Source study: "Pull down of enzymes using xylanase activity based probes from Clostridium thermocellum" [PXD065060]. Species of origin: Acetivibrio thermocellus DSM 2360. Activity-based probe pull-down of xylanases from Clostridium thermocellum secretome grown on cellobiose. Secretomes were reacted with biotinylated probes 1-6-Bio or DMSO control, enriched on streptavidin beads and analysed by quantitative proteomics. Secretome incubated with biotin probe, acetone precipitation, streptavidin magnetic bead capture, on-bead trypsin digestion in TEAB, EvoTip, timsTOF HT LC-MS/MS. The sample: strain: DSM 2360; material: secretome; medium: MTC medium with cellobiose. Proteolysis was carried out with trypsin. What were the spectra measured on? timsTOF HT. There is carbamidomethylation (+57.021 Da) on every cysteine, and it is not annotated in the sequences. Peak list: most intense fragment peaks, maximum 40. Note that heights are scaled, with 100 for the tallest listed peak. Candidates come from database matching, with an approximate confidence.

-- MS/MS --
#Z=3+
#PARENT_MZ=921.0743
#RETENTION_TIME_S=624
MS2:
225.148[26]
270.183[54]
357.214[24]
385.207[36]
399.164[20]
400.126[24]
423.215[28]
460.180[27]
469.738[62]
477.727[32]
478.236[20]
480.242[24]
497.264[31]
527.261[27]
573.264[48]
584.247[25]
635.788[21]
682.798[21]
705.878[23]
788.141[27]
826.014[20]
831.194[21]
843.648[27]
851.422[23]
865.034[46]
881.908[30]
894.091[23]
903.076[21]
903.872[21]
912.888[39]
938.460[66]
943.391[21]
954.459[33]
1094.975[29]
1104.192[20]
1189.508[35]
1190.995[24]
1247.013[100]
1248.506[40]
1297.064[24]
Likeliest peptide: GLVDGMGMQSHWVM[Oxidation]DYPSISMFEK
Reliability: 45%
Also possible: GLVDGMGM[Oxidation]QSHWVMDYPSISMFEK (10%)
Too few site-determining ions to place the modification firmly.
Neutral mass: 2760.201 Da
Peak identities for the leading candidate: 938.46 (y8+), 469.74 (y8++), 270.18 (b3+), 573.26 (b6+), 385.21 (b4+), 1094.98 (y18++), 423.22 (internal-HWV), 357.21 (a4+), 903.87 (b16-NH3++)